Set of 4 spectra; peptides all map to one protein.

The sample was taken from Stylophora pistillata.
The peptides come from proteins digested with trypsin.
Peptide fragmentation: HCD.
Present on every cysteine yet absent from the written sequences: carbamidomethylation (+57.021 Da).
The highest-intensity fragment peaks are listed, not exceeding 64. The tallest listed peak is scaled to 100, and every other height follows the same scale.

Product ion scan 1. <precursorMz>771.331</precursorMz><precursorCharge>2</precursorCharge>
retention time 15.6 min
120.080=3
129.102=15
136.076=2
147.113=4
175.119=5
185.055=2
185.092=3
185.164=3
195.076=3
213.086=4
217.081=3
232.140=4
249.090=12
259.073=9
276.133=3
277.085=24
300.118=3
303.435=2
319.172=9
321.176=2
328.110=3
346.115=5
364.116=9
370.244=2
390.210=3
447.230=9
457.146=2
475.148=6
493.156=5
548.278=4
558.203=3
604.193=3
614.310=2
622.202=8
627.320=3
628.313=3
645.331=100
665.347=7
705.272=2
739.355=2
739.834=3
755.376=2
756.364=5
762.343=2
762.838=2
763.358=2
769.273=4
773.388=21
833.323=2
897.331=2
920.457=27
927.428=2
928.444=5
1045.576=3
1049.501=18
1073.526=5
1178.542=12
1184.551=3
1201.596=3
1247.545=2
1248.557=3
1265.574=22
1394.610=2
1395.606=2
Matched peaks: 175.119 [y1], 232.140 [y2], 319.172 [y3], 390.210 [y4], 447.230 [y5], 548.278 [y6], 645.331 [y7], 773.388 [y8], 920.457 [y9], 1049.501 [y10], 1178.542 [y11], 1265.574 [y12], 1394.610 [y13], 277.085 [b2], 364.116 [b3], 493.156 [b4], 622.202 [b5], 769.273 [b6], 897.331 [b7], 627.320 [y7-18], 755.376 [y8-18], 756.364 [y8-17], 1248.557 [y12-17], 213.086 [b2-64], 259.073 [b2-18], 300.118 [b3-64], 475.148 [b4-18], 558.203 [b5-64], 604.193 [b5-18], 705.272 [b6-64], 249.090 [a2], 217.081 [int(ES)], 276.133 [int(FQ)], 120.080 [immonium F], 1395.606 [y13 M+1]
First choice: M(+15.99)ESEEFQPTGASGR (prob. 0.99)

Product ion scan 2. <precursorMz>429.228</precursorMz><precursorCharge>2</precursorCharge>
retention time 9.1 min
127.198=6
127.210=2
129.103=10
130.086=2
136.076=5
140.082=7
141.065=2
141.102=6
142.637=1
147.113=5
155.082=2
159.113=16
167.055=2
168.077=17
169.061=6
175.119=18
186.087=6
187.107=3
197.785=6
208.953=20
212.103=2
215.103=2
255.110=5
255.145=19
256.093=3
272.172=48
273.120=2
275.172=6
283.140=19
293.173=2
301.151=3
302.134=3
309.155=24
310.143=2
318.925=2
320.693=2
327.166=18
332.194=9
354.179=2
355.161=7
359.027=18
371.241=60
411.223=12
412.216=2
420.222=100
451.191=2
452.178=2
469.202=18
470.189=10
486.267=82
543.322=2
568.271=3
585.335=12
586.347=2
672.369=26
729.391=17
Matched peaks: 175.119 [y1], 272.172 [y2], 371.241 [y3], 486.267 [y4], 585.335 [y5], 293.173 [y5(2+)], 672.369 [y6], 729.391 [y7], 186.087 [b2], 273.120 [b3], 255.145 [y2-17], 168.077 [b2-18], 169.061 [b2-17], 255.110 [b3-18], 256.093 [b3-17], 354.179 [b4-18], 355.161 [b4-17], 469.202 [b5-18], 470.189 [b5-17], 568.271 [b6-18], 420.222 [precursor-18(2+)], 159.113 [int(SV-28)], 187.107 [int(SV)], 215.103 [int(VD)], 302.134 [int(SVD)], 411.223 [int(VDVP)]
First choice: QGSVDVPR (prob. 0.99)

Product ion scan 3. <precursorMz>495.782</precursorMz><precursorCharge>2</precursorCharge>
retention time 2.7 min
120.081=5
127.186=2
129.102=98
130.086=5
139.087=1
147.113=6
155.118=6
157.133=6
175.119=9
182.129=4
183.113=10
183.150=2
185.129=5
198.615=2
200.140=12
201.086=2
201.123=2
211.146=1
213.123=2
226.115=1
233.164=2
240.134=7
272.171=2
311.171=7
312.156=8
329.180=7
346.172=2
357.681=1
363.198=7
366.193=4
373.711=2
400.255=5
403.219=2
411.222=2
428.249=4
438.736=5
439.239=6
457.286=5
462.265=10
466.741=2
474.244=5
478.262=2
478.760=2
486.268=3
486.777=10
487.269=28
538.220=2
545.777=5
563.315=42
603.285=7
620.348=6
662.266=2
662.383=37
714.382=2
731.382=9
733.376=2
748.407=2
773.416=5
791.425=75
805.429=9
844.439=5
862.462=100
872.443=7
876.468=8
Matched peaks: 175.119 [y1], 363.198 [y3], 462.265 [y4], 563.315 [y5], 662.383 [y6], 791.425 [y7], 862.462 [y8], 200.140 [b2], 329.180 [b3], 428.249 [b4], 346.172 [y3-17], 773.416 [y7-18], 182.129 [b2-18], 183.113 [b2-17], 311.171 [b3-18], 312.156 [b3-17], 411.222 [b4-17], 400.255 [a4], 486.777 [precursor-18(2+)], 487.269 [precursor-17(2+)], 201.086 [int(AE)], 201.123 [int(VT)]
First choice: KAEVTVTSR (prob. 0.99)

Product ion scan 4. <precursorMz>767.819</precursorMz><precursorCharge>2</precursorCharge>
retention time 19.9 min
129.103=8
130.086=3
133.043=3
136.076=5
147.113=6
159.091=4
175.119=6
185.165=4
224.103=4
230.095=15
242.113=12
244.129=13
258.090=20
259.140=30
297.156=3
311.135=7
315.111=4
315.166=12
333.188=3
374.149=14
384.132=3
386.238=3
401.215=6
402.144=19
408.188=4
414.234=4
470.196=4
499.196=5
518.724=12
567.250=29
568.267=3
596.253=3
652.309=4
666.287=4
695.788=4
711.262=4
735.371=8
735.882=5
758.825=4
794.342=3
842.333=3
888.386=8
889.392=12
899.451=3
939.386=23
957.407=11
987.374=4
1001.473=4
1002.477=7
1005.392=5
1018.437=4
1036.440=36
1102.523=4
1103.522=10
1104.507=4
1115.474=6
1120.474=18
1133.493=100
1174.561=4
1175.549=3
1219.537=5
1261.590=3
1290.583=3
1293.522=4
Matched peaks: 147.113 [y1], 842.333 [y7], 939.386 [y8], 470.196 [y8(2+)], 1036.440 [y9], 518.724 [y9(2+)], 1133.493 [y10], 567.250 [y10(2+)], 1293.522 [y11], 695.788 [y12(2+)], 242.113 [b3], 402.144 [b4], 499.196 [b5], 596.253 [b6], 129.103 [y1-18], 130.086 [y1-17], 1018.437 [y9-18], 1115.474 [y10-18], 224.103 [b3-18], 384.132 [b4-18], 374.149 [a4], 230.095 [int(PC-28)], 258.090 [int(PC)], 315.111 [int(GPC)], 133.043 [immonium C(cam)]
First choice: SGPCPPPGSCDFEK (prob. 0.99)
Apparently also in the isolation window: SGVAVYYQCTGSNK [z=2] - 244.129 [b3], 315.166 [b4], 414.234 [b5], 666.287 [y6], 794.342 [y7], 957.407 [y8], 1120.474 [y9], 1219.537 [y10], 1290.583 [y11]

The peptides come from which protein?
MAM and LDL-receptor class A domain-containing protein 1 (MALRD1, A0A2B4S394).